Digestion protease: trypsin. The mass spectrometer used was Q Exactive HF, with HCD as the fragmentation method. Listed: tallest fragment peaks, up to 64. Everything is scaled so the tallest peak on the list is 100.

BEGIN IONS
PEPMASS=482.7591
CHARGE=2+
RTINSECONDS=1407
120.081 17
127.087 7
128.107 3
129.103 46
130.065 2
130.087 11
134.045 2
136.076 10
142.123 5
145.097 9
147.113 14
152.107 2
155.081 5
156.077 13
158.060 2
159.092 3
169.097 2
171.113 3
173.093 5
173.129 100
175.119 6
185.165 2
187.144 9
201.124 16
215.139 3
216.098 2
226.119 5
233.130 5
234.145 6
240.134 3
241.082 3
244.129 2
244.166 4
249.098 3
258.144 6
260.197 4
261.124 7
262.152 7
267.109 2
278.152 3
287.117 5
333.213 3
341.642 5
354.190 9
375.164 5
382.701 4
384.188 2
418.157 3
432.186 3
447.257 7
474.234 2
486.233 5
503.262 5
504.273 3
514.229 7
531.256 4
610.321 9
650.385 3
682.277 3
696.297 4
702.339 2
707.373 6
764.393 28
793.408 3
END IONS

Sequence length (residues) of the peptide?
It contains 9 residues.

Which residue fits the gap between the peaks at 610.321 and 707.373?
A residue mass of 97.053, that of proline (P), matches the observed gap of 97.052.

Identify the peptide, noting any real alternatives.
SLGPYNVSK
Conf.: confident, 99%

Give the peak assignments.
- 127.087: internal GP-CO
- 129.103: y1-H2O
- 130.087: y1-NH3
- 136.076: imm(Y)
- 147.113: y1
- 155.081: internal GP
- 171.113: internal LG
- 173.129: a2
- 201.124: b2
- 233.130: internal PY-CO
- 234.145: y2
- 240.134: b3-H2O
- 258.144: b3
- 261.124: internal PY
- 333.213: y3
- 354.190: y6++
- 375.164: internal PYN
- 382.701: y7++
- 432.186: internal GPYN
- 447.257: y4
- 474.234: internal PYNV
- 610.321: y5
- 707.373: y6
- 764.393: y7

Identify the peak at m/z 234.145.
m/z 234.145 is labelled y2, which refers to the last 2 residues (SK), charge 1+.

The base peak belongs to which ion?
m/z 173.129 represents a2, namely the first 2 residues (SL), charge 1+, minus CO.

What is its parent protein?
Dehydrogenase/reductase SDR family member 4 (Dhrs4, Q99LB2), residues 179 to 187.